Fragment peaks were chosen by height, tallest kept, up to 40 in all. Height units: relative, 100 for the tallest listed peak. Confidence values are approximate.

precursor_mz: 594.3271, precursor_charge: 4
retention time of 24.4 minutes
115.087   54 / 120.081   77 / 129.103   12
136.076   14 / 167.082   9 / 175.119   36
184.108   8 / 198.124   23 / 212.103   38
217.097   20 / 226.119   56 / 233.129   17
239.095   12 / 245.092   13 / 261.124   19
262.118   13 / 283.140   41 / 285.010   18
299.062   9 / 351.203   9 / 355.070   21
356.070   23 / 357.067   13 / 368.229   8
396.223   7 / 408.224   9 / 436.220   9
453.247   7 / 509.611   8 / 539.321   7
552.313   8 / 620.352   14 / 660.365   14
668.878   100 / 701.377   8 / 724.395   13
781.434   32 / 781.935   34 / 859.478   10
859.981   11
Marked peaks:
175.12 y1 +R
620.35 y9(2+)
668.88 y10(2+) +P
781.43 y12(2+) +PQ
859.48 y14(2+) +GV
262.12 b2 +FN
660.37 y10-NH3(2+)
724.40 y11-NH3(2+)
245.09 b2-NH3
283.14 int PNA
396.22 int PNAI
453.25 int PNAIG
552.31 int PNAIGV
120.08 imm. F
136.08 imm. Y
781.94 y12(2+) iso1
859.98 y14(2+) iso1
Hits:
* FNPNAIGVPQPYLNKLNYRR: 90%
Modified residues: none; Calculated monoisotopic mass: 2373.2706 Da; Bond coverage: 6 of 19; Protein: Cartilage intermediate layer protein 1 (CILP, O75339); Precursor neutral mass: 2373.279 Da

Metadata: The material is from Homo sapiens. Experimental condition: material: Achilles tendon; extract: fascicle (laser capture). Digestion protease: trypsin. The peptides were measured on Q Exactive.